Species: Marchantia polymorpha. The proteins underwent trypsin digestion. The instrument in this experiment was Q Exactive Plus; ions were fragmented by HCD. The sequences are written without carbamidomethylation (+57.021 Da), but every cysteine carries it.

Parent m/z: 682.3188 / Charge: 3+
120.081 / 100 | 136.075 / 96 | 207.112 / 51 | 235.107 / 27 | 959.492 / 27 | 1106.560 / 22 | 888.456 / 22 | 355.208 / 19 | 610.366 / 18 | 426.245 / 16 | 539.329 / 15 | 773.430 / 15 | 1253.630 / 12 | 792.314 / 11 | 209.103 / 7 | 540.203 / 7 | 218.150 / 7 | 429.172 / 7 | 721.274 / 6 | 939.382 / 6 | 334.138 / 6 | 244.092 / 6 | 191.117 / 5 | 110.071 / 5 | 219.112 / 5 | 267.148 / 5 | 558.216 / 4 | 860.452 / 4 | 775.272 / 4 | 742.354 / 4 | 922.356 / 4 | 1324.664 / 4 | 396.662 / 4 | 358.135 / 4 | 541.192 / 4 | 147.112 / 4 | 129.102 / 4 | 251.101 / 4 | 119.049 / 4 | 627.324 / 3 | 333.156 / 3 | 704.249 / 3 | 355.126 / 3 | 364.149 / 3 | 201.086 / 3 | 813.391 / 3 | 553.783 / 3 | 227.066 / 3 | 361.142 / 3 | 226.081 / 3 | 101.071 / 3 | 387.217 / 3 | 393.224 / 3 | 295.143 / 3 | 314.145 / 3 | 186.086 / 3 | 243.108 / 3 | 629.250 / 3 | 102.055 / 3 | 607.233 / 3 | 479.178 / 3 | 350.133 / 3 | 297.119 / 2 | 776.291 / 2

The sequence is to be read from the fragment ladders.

Precursor neutral mass is 2043.935 Da (m/z 682.3188, charge state 3+).

With water plus a proton (19.018) as the starting point, the y ladder from the C-terminus reads:
y1 147.112: +128.094 = K
y2 218.150: +71.038 = A
y3 355.208: +137.058 = H
y4 426.245: +71.037 = A
y5 539.329: +113.084 = L/I
y6 610.366: +71.037 = A
y7 773.430: +163.064 = Y
y8 888.456: +115.026 = D
y9 959.492: +71.036 = A
y10 1106.560: +147.068 = F
y11 1253.630: +147.070 = F
y12 1324.664: +71.034 = A
From: last y ion; to: whole peptide (MH+); difference: 720.28 = an unassigned stretch

Take a proton (1.007) as the start and read the b series from the N-terminus:
b2 235.107: +234.100 = a gap consistent with A + Y, or F + S, or H + P
b3 364.149: +129.042 = E
b4 479.178: +115.029 = D
b5 607.233: +128.055 = Q
b6 721.274: +114.041 = N
b7 792.314: +71.040 = A
b8 939.382: +147.068 = F

Reading, N- to C-terminus: <gap 234.100>EDQNAFFADYALAHAK (unresolved stretches are given as masses). Leu and Ile weigh the same, so both are written L.

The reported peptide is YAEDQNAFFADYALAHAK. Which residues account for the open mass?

The gap of 234.100 is YA, calculated 234.100.
Calculated mass 2043.933 Da; observed 2043.935 Da.

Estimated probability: 0.99
Fragment matches:
mz,ion
120.081,F immonium
136.075,Y immonium
207.112,a2
235.107,b2
959.492,y9
1106.560,y10
888.456,y8
355.208,y3
610.366,y6
426.245,y4
539.329,y5
773.430,y7
1253.630,y11
792.314,b7
209.103,internal AH
218.150,y2
429.172,internal DQNA
721.274,b6
939.382,b8
334.138,internal FAD
244.092,internal DQ
191.117,internal AF-CO
110.071,H immonium
219.112,internal AF
267.148,internal FF-CO
922.356,b8-NH3
1324.664,y12
358.135,internal DQN
147.112,y1
129.102,y1-H2O
333.156,internal NAF
704.249,b6-NH3
364.149,b3
201.086,internal AE
553.783,y10^2
101.071,Q immonium
387.217,y7^2
393.224,internal ALAH
295.143,internal FF
314.145,internal QNA
186.086,internal NA
243.108,internal QN
102.055,E immonium
607.233,b5
479.178,b4
350.133,internal ADY